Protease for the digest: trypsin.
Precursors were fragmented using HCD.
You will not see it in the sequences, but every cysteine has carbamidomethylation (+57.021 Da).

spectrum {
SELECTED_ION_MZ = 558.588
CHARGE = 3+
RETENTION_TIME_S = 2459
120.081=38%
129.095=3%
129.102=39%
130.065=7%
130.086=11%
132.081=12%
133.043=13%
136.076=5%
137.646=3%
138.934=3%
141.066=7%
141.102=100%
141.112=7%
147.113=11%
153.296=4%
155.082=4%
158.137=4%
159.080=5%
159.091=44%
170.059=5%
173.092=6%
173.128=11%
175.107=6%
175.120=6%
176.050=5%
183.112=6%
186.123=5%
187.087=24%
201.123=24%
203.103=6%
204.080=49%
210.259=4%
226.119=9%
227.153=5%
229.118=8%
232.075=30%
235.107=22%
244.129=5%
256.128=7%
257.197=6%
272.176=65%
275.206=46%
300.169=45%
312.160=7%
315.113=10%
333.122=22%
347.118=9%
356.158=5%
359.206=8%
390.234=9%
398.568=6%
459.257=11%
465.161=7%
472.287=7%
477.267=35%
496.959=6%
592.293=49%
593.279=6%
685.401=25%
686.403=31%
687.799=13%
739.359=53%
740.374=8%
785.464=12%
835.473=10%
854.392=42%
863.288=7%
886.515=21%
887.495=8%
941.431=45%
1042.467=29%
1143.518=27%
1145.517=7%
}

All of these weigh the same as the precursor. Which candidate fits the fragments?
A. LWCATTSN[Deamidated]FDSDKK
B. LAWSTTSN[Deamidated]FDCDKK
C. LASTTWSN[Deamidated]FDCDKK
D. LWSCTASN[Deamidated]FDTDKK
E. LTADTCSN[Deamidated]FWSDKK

LWCATTSN[Deamidated]FDSDKK, candidate A. Matched b and y fragment ions: 12 for A, 3 for B, 3 for C, 5 for D and 4 for E.

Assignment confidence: 0.99
Fragment ions:
a(2)	272.176
y(6)	739.359
int. CA-CO	204.080
y(5)	592.293
y(2)	275.206
b(2)	300.169
y(8)	941.431
Imm-W	159.091
y(7)	854.392
y(1)-H2O	129.102
Imm-F	120.081
y(4)	477.267
int. CA	232.075
y(9)	1042.467
y(10)	1143.518
int. CAT	333.122
Imm-C(cam)	133.043
y(12)²⁺	687.799
y(1)-NH3	130.086
y(4)-H2O	459.257
y(1)	147.113
int. CAT-H2O	315.113
y(3)	390.234
int. WC	347.118
int. SN[Deamidated]FD	465.161
y(2)-H2O	257.197
int. TT-CO	175.107
int. AT	173.092
int. TT	203.103
int. DK	244.129
int. AT-H2O	155.082